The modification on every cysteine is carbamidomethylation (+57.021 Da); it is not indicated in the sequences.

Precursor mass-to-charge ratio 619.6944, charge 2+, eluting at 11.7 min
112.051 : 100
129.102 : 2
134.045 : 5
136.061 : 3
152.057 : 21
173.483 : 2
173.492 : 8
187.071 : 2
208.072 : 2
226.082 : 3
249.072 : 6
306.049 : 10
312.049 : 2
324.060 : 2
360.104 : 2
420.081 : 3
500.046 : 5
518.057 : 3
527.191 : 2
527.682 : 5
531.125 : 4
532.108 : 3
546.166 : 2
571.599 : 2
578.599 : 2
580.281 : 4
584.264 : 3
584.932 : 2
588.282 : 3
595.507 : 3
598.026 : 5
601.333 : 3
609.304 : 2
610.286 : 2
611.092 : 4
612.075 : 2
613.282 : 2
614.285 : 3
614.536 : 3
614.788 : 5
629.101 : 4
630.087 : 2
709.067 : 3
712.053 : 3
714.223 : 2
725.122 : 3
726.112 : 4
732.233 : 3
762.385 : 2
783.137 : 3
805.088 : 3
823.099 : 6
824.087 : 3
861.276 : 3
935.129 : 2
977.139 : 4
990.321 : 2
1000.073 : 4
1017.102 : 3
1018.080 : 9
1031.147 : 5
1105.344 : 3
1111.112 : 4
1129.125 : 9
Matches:
1) DAEDDGEEEDD (90%)
Modifications: none | Monoisotopic mass: 1237.3742 Da | Share of listed intensity explained: 9% | Bond coverage: 6 of 10 | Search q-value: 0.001 | Species: Homo sapiens | Residues whose order the peaks leave open: D1-A2, E3-D5, G6-E7
Peak identities:
* 134.045 = y1
* 187.071 = b2
* 249.072 = y2
* 360.104 = y3-H2O
* 546.166 = b5
* 714.223 = b7-H2O
* 732.233 = b7
* 861.276 = b8
* 990.321 = b9
* 1105.344 = b10

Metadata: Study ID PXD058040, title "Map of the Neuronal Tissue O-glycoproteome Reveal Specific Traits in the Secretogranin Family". Taxonomy: Homo sapiens. Conditions of this sample: strain: SH-SY5Y; material: conditioned culture medium (secretome); genotype: wild type; medium: serum-free RPMI. The digesting enzyme was trypsin. For these measurements the instrument was Orbitrap Fusion and fragmentation was done by HCD.